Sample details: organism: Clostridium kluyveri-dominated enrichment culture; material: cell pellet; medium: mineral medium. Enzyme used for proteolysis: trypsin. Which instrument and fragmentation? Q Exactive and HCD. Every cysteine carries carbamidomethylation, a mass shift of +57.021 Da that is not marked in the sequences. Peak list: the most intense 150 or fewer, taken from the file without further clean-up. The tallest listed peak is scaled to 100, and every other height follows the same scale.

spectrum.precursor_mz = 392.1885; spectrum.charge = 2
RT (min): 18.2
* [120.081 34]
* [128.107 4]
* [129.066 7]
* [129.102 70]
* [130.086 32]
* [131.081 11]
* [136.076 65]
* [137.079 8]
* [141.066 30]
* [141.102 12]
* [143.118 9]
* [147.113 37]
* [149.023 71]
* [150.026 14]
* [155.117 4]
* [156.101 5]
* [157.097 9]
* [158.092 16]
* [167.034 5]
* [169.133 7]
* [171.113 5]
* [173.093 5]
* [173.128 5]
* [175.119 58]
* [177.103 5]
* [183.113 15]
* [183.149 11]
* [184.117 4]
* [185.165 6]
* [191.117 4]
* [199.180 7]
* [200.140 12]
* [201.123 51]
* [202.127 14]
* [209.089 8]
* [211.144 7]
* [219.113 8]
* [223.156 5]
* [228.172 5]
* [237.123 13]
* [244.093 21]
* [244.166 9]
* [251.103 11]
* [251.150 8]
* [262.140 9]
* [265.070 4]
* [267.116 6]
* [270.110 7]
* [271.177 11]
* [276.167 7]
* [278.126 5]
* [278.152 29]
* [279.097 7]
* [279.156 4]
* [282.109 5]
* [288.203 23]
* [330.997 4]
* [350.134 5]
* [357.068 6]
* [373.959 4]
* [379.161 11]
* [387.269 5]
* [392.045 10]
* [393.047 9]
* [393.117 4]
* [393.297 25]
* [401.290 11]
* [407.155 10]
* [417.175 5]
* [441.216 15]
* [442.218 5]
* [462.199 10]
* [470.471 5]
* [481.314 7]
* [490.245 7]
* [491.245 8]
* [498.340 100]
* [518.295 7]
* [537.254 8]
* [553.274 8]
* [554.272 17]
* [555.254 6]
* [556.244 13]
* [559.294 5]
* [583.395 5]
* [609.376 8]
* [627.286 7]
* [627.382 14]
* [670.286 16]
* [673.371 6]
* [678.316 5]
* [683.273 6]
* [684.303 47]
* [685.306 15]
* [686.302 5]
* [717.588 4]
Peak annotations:
129.102 → a2
130.086 → y1-NH3
136.076 → imm Y
137.079 → imm Y isotope
147.113 → y1
157.097 → b2
200.140 → a3
244.093 → internal GAD
270.110 → y4-NH3++
278.152 → y2
279.156 → y2 isotope
350.134 → internal ADY
407.155 → internal GADY
441.216 → y3
442.218 → y3 isotope
556.244 → y4
627.286 → y5
684.303 → y6
685.306 → y6 isotope
ID: VGADYMK
Est. probability: 99%
Other possibilities: nothing close
Precursor error: -1.1 ppm | Cleavages seen: 6 of 6 | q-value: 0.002 | Neutral mass: 782.362 Da